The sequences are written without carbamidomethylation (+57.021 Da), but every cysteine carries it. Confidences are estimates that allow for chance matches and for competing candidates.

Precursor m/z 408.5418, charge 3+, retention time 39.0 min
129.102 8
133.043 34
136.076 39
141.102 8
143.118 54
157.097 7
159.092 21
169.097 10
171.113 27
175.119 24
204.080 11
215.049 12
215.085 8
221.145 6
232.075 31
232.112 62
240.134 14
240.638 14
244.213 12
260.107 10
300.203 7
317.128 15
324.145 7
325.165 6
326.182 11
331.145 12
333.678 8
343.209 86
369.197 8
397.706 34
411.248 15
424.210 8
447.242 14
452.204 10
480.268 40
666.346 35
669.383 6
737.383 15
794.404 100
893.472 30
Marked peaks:
175.119 y1 +R
343.209 y3 +PA
480.268 y4 +H
240.638 y4^2+
666.346 y5 +W
333.678 y5^2+
737.383 y6 +A
369.197 y6^2+
794.404 y7 +G
397.706 y7^2+
893.472 y8 +V
447.242 y8^2+
171.113 b2 +VA
331.145 b3 +C
326.182 y3-NH3
325.165 y5-NH3^2+
143.118 a2
129.102 int. VG-CO
141.102 int. PA-CO
157.097 int. VG
169.097 int. PA
204.080 int. AC-CO
232.075 int. AC
232.112 int. CV-CO
260.107 int. CV
317.128 int. CVG
324.145 int. WH
452.204 int. GAWH
133.043 immonium C(cam)
159.092 immonium W
Putative peptide: VACVGAWHPAR - confident, 99%
Modified residues: only the fixed ones
Molecular formula: C54H82N18O13S
Bond coverage: 8 of 10
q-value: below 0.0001
Observed mass: 1222.604 Da

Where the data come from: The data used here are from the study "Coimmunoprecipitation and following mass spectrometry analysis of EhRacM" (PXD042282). organism=Entamoeba histolytica HM-1:IMSS. Recorded for this sample: strain: HM-1:IMSS; material: trophozoites; genotype: HA-EhRacM overexpression; treatment: DSP crosslinking; medium: BIS medium; extract: anti-HA co-immunoprecipitation eluate. Protease: trypsin. Spectra from Orbitrap Fusion Lumos.